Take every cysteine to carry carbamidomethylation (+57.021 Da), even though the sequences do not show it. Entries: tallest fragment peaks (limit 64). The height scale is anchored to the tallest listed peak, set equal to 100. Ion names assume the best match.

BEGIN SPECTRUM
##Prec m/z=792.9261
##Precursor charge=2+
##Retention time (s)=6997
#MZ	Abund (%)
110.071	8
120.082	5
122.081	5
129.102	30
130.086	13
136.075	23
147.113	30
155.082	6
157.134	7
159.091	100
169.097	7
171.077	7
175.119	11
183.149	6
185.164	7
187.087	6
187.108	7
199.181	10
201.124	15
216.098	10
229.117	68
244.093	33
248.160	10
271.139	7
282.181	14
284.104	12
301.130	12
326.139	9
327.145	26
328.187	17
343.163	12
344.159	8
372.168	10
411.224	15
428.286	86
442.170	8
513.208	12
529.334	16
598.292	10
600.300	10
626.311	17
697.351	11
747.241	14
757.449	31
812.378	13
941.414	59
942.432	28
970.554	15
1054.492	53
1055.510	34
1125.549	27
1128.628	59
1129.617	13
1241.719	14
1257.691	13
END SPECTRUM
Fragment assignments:
ion	m/z
y1 +K	147.113
y4 +PAL	428.286
y5 +T	529.334
y7 +EV	757.449
y9 +NV	970.554
y11 +GT	1128.628
y12 +E	1257.691
b2 +LD	229.117
b3 +V	328.187
y1-H2O	129.102
y1-NH3	130.086
a2	201.124
internal PAL	282.181
internal NVE	343.163
Best match: LDVEGTNVEVTPALK - 0.99
Molecular formula: C69H117N17O25; Calculated monoisotopic mass: 1583.8407 Da; Share of listed intensity explained: 38%; Backbone bonds with an ion: 8 of 14; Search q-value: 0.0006; Precursor neutral mass: 1583.838 Da

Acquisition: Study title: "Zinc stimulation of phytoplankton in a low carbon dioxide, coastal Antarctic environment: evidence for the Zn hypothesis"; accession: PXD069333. Biomass on GFF filters; SDS extraction with 95 °C heating, reduction, alkylation, trypsin digestion; 2 µg injected on UltiMate 3000 RSLCnano with online two-dimensional active modulation, Orbitrap Fusion DDA, 240 min; some runs repeated with high AGC target. Conditions of this sample: organism: marine phytoplankton community (marine metagenome); material: seawater particulate biomass on GFF filter; setting: coastal Antarctic surface ocean, shipboard incubation; treatment: iron. Proteins were proteolysed with trypsin. For these measurements the instrument was Orbitrap Fusion.